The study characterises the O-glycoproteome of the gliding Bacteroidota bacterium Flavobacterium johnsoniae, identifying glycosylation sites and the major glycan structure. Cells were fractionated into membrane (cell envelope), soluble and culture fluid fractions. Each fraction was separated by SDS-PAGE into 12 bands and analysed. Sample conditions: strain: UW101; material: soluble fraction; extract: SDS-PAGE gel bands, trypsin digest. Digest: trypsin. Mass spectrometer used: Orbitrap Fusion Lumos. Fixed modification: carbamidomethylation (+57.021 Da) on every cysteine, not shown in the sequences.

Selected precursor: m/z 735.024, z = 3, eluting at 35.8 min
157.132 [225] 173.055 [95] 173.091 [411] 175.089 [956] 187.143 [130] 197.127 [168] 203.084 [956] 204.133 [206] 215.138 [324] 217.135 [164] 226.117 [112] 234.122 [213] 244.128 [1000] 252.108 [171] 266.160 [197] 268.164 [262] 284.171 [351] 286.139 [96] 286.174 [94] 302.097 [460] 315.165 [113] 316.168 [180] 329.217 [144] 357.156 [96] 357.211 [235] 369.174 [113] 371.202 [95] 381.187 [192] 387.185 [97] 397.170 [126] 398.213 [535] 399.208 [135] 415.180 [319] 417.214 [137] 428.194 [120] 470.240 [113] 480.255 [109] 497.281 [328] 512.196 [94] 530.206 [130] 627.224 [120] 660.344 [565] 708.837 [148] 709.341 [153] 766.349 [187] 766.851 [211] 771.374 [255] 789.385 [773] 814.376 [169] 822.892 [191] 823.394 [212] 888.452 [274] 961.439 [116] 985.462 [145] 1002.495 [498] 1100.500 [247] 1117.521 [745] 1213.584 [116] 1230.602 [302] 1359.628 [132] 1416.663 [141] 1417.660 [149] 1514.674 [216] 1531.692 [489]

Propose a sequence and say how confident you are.
1) AMITAALN(+0.98)GELDNVEYVNHK: firm

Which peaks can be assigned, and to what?
y(2) (284.17); y(3) (398.21); y(4) (497.28); y(5) (660.34); y(6) (789.39); y(7) (888.45); y(8) (1002.50); y(9) (1117.52); y(10) (1230.60); y(12) (1416.66); y(12)(2+) (708.84); y(13) (1531.69); y(13)(2+) (766.35); y(14)(2+) (822.89); b(2) (203.08); b(3) (316.17); b(4) (417.21); y(2)-18 (266.16); y(3)-17 (381.19); y(4)-17 (480.26); y(6)-18 (771.37); y(8)-17 (985.46); y(9)-17 (1100.50); y(10)-17 (1213.58); y(13)-17 (1514.67); y(14)-17(2+) (814.38); b(4)-18 (399.21); b(5)-18 (470.24); a(2) (175.09); int N(+0.98)G (173.06); int TA (173.09); int IT-28 (187.14); int IT-18 (197.13); int IT (215.14); int TAA-18 (226.12); int TAA (244.13); int NH (252.11); int ITA-18 (268.16); int LN(+0.98)G (286.14); int ITA (286.17); int N(+0.98)GE (302.10); int ITAA (357.21); int LN(+0.98)GE (415.18); y(12)(2+) 13C (709.34); y(13)(2+) 13C (766.85); y(14)(2+) 13C (823.39); y(12) 13C (1417.66)

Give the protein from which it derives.
Phosphoenolpyruvate carboxykinase (ATP) (pckA, A5FK68), residues 451 to 470.